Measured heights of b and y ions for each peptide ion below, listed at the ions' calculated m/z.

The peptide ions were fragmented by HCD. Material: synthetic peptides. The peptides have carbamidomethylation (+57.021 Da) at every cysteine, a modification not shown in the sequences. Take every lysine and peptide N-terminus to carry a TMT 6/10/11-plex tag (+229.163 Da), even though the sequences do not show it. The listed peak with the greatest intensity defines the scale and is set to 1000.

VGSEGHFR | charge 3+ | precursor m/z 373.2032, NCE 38
<pre>
m=175.119;h=750 = y1,
m=230.127;h=460 = y3 2+,
m=258.638;h=100 = y4 2+,
m=322.187;h=1000 = y2,
m=329.239;h=460 = b1,
m=386.260;h=610 = b2,
m=459.246;h=230 = y3,
m=473.292;h=590 = b3,
m=516.268;h=340 = y4,
m=602.335;h=220 = b4,
m=645.310;h=80 = y5,
m=659.356;h=140 = b5,
m=789.364;h=100 = y7
</pre>

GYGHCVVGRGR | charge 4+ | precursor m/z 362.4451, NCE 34
<pre>
m=175.119;h=210 = y1,
m=223.135;h=30 = y4 2+,
m=232.140;h=80 = y2,
m=272.669;h=160 = y5 2+,
m=287.192;h=180 = b1,
m=314.168;h=230 = y8 3+,
m=322.204;h=330 = y6 2+,
m=322.671;h=90 = b4 2+,
m=333.175;h=40 = y9 3+,
m=402.219;h=1000 = y7 2+,
m=445.263;h=40 = y4,
m=450.255;h=280 = b2,
m=470.748;h=100 = y8 2+,
m=499.259;h=110 = y9 2+,
m=507.276;h=830 = b3,
m=544.331;h=60 = y5,
m=580.791;h=50 = y10 2+,
m=644.335;h=70 = b4
</pre>

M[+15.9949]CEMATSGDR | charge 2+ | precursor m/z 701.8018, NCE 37
<pre>
m=175.119;h=1000 = y1,
m=347.167;h=60 = y3,
m=377.206;h=80 = b1,
m=434.199;h=80 = y4,
m=535.247;h=90 = y5,
m=537.236;h=20 = b2,
m=606.284;h=150 = y6,
m=666.279;h=120 = b3,
m=737.325;h=360 = y7,
m=797.319;h=120 = b4,
m=866.367;h=310 = y8,
m=868.356;h=160 = b5,
m=969.404;h=80 = b6,
m=1026.398;h=510 = y9,
m=1056.436;h=30 = b7,
m=1228.485;h=100 = b9
</pre>

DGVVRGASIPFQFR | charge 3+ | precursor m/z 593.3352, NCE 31
<pre>
m=175.119;h=710 = y1,
m=322.187;h=70 = y2,
m=345.197;h=610 = b1,
m=347.687;h=360 = y5 2+,
m=378.732;h=540 = b5 2+,
m=402.219;h=50 = b2,
m=407.243;h=70 = b6 2+,
m=442.761;h=70 = b7 2+,
m=450.246;h=80 = y3,
m=483.264;h=50 = y8 2+,
m=486.277;h=320 = b8 2+,
m=501.287;h=250 = b3,
m=542.819;h=1000 = b9 2+,
m=591.346;h=150 = b10 2+,
m=597.314;h=90 = y4,
m=600.355;h=260 = b4,
m=664.880;h=550 = b11 2+,
m=694.367;h=940 = y5,
m=717.404;h=690 = y13 2+,
m=728.909;h=890 = b12 2+,
m=802.443;h=210 = b13 2+,
m=807.451;h=120 = y6,
m=894.483;h=100 = y7,
m=1022.542;h=220 = y9
</pre>

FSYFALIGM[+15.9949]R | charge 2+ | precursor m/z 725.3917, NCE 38
<pre>
m=175.119;h=860 = y1,
m=377.239;h=550 = b1,
m=379.176;h=40 = y3,
m=464.271;h=430 = b2,
m=627.334;h=430 = b3,
m=676.381;h=50 = y6,
m=774.402;h=420 = b4,
m=823.449;h=40 = y7,
m=845.440;h=1000 = b5,
m=958.524;h=880 = b6,
m=1071.608;h=300 = b7,
m=1073.545;h=40 = y9,
m=1128.629;h=190 = b8
</pre>

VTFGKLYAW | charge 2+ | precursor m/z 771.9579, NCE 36
<pre>
m=205.097;h=60 = y1,
m=276.134;h=40 = y2,
m=329.239;h=580 = b1,
m=430.286;h=300 = b2,
m=496.321;h=510 = b5 2+,
m=552.863;h=650 = b6 2+,
m=577.355;h=150 = b3,
m=634.394;h=1000 = b7 2+,
m=669.913;h=460 = b8 2+,
m=909.540;h=80 = y5,
m=966.561;h=140 = y6,
m=991.634;h=30 = b5,
m=1104.718;h=20 = b6,
m=1113.629;h=180 = y7,
m=1214.677;h=290 = y8,
m=1267.781;h=10 = b7
</pre>

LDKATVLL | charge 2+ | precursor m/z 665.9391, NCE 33
<pre>
m=245.186;h=40 = y2,
m=343.254;h=50 = b1,
m=443.792;h=70 = b4 2+,
m=458.281;h=140 = b2,
m=494.316;h=320 = b5 2+,
m=494.816;h=100 = y7 2+,
m=543.850;h=870 = b6 2+,
m=600.392;h=1000 = b7 2+,
m=873.597;h=80 = y6,
m=886.576;h=10 = b4,
m=987.624;h=20 = b5,
m=988.624;h=40 = y7,
m=1086.692;h=20 = b6
</pre>

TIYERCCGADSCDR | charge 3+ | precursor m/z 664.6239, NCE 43
<pre>
m=175.119;h=1000 = y1,
m=290.146;h=90 = y2,
m=331.218;h=330 = b1,
m=444.302;h=410 = b2,
m=446.758;h=80 = b5 2+,
m=450.177;h=60 = y3,
m=526.773;h=20 = b6 2+,
m=537.209;h=650 = y4,
m=606.789;h=10 = b7 2+,
m=607.365;h=210 = b3,
m=628.732;h=60 = y10 2+,
m=635.299;h=60 = b8 2+,
m=652.236;h=110 = y5,
m=670.818;h=50 = b9 2+,
m=723.273;h=50 = y6,
m=728.332;h=270 = b10 2+,
m=736.408;h=130 = b4,
m=771.848;h=30 = b11 2+,
m=774.785;h=20 = y12 2+,
m=780.294;h=150 = y7,
m=831.327;h=30 = y13 2+,
m=909.376;h=40 = b13 2+,
m=940.325;h=80 = y8,
m=1100.355;h=70 = y9
</pre>

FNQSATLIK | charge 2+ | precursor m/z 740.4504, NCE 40
<pre>
m=376.276;h=1000 = y1,
m=377.239;h=440 = b1,
m=489.360;h=350 = y2,
m=491.282;h=360 = b2,
m=602.444;h=220 = y3,
m=619.340;h=270 = b3,
m=703.492;h=160 = y4,
m=706.372;h=290 = b4,
m=774.529;h=110 = y5,
m=777.409;h=250 = b5,
m=878.457;h=350 = b6,
m=989.619;h=50 = y7,
m=991.541;h=220 = b7,
m=1103.662;h=60 = y8,
m=1104.625;h=120 = b8
</pre>

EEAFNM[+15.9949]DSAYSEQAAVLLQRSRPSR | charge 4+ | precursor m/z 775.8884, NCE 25
<pre>
m=359.204;h=29 = y3,
m=488.255;h=44 = b2,
m=494.627;h=44 = y13 3+,
m=559.292;h=206 = b3,
m=566.652;h=44 = y15 3+,
m=606.370;h=29 = y10 2+,
m=621.006;h=221 = y16 3+,
m=641.889;h=74 = y11 2+,
m=644.685;h=88 = y17 3+,
m=673.696;h=279 = y18 3+,
m=677.407;h=103 = y12 2+,
m=706.361;h=412 = b4,
m=712.038;h=88 = y19 3+,
m=741.437;h=206 = y13 2+,
m=761.050;h=147 = y20 3+,
m=799.064;h=162 = y21 3+,
m=805.958;h=235 = y14 2+,
m=820.404;h=338 = b5,
m=848.087;h=29 = y22 3+,
m=849.474;h=882 = y15 2+,
m=914.783;h=44 = b22 3+,
m=931.006;h=1000 = y16 2+,
m=966.524;h=603 = y17 2+,
m=1010.040;h=427 = y18 2+,
m=1067.554;h=427 = y19 2+,
m=1082.466;h=74 = b7,
m=1141.071;h=88 = y20 2+,
m=1169.498;h=44 = b8,
m=1240.535;h=147 = b9,
m=1403.599;h=29 = b10
</pre>